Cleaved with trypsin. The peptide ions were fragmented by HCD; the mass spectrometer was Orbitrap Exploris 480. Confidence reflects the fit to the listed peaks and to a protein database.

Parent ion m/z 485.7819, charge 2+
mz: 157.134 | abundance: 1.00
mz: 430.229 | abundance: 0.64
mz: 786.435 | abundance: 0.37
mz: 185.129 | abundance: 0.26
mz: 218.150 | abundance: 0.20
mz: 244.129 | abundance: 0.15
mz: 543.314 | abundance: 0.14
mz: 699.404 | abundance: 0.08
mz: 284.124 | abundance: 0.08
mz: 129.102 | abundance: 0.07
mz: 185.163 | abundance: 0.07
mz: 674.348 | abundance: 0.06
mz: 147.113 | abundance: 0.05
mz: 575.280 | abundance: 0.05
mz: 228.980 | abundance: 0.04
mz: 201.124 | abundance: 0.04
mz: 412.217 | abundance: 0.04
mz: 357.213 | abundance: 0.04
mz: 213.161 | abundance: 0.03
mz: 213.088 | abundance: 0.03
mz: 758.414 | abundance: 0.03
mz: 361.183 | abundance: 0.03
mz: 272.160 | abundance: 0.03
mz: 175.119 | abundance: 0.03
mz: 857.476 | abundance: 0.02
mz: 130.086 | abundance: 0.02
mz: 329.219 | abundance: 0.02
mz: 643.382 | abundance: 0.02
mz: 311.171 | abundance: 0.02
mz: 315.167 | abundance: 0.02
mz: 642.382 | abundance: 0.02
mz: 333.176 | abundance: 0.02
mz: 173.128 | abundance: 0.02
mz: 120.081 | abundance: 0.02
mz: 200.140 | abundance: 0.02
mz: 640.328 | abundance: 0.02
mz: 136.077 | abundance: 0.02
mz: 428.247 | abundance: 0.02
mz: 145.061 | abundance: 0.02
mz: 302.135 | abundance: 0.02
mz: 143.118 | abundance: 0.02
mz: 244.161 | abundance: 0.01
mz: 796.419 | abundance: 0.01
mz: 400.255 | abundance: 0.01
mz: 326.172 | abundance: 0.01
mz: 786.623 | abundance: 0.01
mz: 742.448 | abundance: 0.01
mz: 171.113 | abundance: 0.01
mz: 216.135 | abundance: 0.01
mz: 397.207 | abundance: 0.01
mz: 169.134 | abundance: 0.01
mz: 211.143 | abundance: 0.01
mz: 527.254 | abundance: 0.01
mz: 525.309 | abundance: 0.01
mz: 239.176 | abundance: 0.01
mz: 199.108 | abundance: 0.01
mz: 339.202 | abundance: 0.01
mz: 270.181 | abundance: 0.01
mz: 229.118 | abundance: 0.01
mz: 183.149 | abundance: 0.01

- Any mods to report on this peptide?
  Modifications to report: none.

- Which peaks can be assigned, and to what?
  147.113: y1 +K
218.150: y2 +A
333.176: y3 +D
430.229: y4 +P
543.314: y5 +I
642.382: y6 +V
699.404: y7 +G
786.435: y8 +S
185.129: b2 +AI
272.160: b3 +S
428.247: b5 +GV
129.102: y1-H2O
130.086: y1-NH3
200.140: y2-H2O
201.124: y2-NH3
315.167: y3-H2O
412.217: y4-H2O
311.171: b4-H2O
157.134: a2
400.255: a5
145.061: SG internal
183.149: IP-CO internal
185.163: VI-CO internal
211.143: IP internal
213.088: PD internal
213.161: VI internal
244.129: SGV internal
270.181: GVI internal
284.124: PDA internal
326.172: IPD internal
357.213: ISGV internal
397.207: IPDA internal

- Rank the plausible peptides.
  AISGVIPDAK
Est. probability: 0.99

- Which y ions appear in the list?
  y1, y2, y3, y4, y5, y6, y7 and y8.

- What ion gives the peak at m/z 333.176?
  The annotation at m/z 333.176 is y3, which stands for the last 3 residues (DAK), charge 1+.

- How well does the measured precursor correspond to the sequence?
  The calculated m/z is 485.7820, so the error is -0.3 ppm.